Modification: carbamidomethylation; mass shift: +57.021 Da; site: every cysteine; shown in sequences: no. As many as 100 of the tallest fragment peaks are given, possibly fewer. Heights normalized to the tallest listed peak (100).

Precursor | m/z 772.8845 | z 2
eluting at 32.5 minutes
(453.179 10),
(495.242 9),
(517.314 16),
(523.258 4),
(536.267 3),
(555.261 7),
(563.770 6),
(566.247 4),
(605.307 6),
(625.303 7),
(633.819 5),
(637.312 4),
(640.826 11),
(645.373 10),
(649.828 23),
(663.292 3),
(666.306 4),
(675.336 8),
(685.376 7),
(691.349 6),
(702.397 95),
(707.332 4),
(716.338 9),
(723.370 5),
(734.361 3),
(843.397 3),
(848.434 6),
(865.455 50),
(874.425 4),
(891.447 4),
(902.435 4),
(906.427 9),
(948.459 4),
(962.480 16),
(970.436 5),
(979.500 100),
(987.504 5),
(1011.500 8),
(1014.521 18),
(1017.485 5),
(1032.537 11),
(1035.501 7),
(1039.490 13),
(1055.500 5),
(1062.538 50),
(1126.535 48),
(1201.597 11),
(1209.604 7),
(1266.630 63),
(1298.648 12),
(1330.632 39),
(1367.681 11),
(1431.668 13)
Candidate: ITGFM[Oxidation]NYGQQTLR - 0.99
Modifications: oxidation on M5
Share of listed intensity explained: 71%
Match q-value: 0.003
Protein: NAD(P)H-quinone oxidoreductase subunit I, chloroplastic (ndhI, P56755)
Protein positions: 5-17
Organism: Arabidopsis thaliana
Precursor neutral mass: 1543.754 Da
Cleavage: one end was not made by the enzyme
Stretches of unproven order: Q10-R13
Fragment annotation:
ion	m/z
y4	517.31
y9-17^2	555.26
y9^2	563.77
y10-64^2	605.31
y10^2	637.31
y5	645.37
b6-17	663.29
y6-17	685.38
y6	702.40
y12-18^2	707.33
y12^2	716.34
y7-17	848.43
y7	865.46
y8-17	962.48
y8	979.50
y9-64	1062.54
y9	1126.54
y10-64	1209.60
y11-64	1266.63
y11	1330.63
y12-64	1367.68
y12	1431.67

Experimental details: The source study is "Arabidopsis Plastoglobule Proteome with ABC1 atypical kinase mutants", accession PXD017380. Sample source (organism): Arabidopsis thaliana. Sample conditions: strain: Col-0; time: 2.5 weeks growth; medium: soil, 16 hour photoperiod. The protein sample was treated with trypsin for digestion. Data acquired on Q Exactive.